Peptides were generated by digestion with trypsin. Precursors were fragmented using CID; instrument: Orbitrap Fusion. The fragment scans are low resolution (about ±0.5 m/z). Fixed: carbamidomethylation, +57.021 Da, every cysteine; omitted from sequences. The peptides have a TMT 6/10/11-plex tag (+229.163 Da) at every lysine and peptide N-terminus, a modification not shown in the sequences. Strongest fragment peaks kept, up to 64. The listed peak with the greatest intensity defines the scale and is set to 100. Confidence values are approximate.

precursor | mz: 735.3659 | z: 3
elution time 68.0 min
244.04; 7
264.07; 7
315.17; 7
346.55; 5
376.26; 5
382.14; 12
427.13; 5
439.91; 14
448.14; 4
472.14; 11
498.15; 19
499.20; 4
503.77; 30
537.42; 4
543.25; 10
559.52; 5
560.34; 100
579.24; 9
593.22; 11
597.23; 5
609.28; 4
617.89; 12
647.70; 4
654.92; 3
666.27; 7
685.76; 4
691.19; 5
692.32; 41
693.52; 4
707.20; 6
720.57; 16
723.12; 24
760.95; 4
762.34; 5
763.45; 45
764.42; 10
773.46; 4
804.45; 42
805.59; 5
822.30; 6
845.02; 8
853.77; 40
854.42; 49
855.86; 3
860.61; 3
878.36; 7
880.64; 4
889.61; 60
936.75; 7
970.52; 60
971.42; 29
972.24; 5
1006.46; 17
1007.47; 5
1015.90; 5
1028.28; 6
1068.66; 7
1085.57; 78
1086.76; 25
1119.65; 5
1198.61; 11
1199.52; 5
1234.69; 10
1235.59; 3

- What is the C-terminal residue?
  Methionine, M.

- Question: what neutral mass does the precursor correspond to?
  Taking the proton mass 1.00728 off the m/z and then multiplying by 3 gives 2203.076 Da.

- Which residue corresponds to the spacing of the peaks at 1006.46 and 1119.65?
  The difference is 113.19, which corresponds to leucine or isoleucine (L/I), residue mass 113.08.

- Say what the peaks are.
  - y2 +NM, 264.07
- y3 +Y, 427.13
- y4 +A, 498.15
- y5 +V, 597.23
- y8 +PIY, 970.52
- y9 +D, 1085.57
- y10 +L, 1198.61
- b4, 692.32
- b5 +A, 763.45
- b5++, 382.14
- b6++ +D, 439.91
- b7 +Q, 1006.46
- b7++, 503.77
- b8 +L, 1119.65
- b8++, 560.34
- b9 +D, 1234.69
- b9++, 617.89
- b10++ +P, 666.27
- b11++ +I, 723.12
- b12++ +Y, 804.45
- b13++ +V, 854.42
- b14++ +A, 889.61
- b16++ +YN, 1028.28
- b13-H2O++, 845.02
- b3 or y5-H2O, 579.24
- y4 M+1, 499.20
- b5 M+1, 764.42
- y8 M+1, 971.42
- b7 M+1, 1007.47
- y9 M+1, 1086.76
- y10 M+1, 1199.52
- b9 M+1, 1235.59

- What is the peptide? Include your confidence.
  DSFLADQLDPIYVAYNM (99%)

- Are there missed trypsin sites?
  None.

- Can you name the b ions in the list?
  b4, b5, b6, b7, b8, b9, b10, b11, b12, b13, b14 and b16.

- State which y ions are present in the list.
  y2, y3, y4, y5, y8, y9 and y10.